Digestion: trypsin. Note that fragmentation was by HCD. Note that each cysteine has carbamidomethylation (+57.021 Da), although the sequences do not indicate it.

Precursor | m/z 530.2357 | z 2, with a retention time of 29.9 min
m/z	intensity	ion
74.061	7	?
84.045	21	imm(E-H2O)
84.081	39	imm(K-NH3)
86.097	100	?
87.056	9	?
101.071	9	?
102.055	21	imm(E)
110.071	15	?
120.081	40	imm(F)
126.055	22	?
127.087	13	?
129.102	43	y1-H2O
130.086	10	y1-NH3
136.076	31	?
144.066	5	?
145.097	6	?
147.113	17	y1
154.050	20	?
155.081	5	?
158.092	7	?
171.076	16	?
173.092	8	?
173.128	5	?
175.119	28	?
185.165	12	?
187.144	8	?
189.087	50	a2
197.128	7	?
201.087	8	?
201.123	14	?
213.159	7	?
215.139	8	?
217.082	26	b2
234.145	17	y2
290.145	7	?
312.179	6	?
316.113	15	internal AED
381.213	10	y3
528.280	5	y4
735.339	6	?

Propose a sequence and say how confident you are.
1. SEAEDFFSK [0.99]

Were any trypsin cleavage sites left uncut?
None.

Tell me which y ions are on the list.
y1, y2, y3 and y4.